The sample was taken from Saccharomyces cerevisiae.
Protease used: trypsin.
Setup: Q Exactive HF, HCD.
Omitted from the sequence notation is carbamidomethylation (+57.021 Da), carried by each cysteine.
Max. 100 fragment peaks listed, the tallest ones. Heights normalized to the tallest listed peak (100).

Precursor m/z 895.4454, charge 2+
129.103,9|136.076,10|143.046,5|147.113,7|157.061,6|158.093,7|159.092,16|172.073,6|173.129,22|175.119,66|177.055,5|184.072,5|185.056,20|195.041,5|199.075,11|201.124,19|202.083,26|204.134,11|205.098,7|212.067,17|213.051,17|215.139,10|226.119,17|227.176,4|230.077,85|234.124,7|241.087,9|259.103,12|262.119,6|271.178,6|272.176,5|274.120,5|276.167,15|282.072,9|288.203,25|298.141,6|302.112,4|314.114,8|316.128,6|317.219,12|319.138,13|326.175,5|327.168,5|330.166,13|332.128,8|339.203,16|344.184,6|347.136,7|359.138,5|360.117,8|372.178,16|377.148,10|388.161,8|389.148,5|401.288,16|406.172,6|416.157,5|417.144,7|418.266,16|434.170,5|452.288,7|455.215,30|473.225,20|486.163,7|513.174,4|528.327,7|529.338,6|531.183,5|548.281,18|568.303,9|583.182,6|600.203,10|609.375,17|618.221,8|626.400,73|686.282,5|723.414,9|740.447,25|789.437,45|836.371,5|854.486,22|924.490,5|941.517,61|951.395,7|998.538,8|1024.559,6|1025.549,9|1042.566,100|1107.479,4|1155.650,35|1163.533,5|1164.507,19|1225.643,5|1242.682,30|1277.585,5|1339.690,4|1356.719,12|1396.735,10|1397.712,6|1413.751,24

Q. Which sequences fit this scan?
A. DNFGNSLTSNNPQLLR
Confidence: secure
Alternatives: none close

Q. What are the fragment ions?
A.
y1-NH3: 158.093
GN internal: 172.073
SL-CO internal: 173.129
y1: 175.119
SL internal: 201.124
a2: 202.083
FG internal: 205.098
b2-H2O: 212.067
b2-NH3: 213.051
LT internal: 215.139
PQ internal: 226.119
LL internal: 227.176
b2: 230.077
NF-CO internal: 234.124
GNS internal: 259.103
NF internal: 262.119
y2-NH3: 271.178
y2: 288.203
SNN internal: 316.128
PQL internal: 339.203
b3-H2O: 359.138
b3-NH3: 360.117
b3: 377.148
y3: 401.288
a4: 406.172
b4-H2O: 416.157
b4-NH3: 417.144
b4: 434.170
PQLL internal: 452.288
b5-NH3: 531.183
y5-NH3: 609.375
b6-NH3: 618.221
y5: 626.400
y6-NH3: 723.414
y6: 740.447
y7: 854.486
y8-NH3: 924.490
y8: 941.517
y9-H2O: 1024.559
y9-NH3: 1025.549
y9: 1042.566
y10: 1155.650
b11: 1164.507
y11-NH3: 1225.643
y11: 1242.682
y12-NH3: 1339.690
y12: 1356.719
y13-NH3: 1396.735
y13: 1413.751

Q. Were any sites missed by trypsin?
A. No missed cleavages.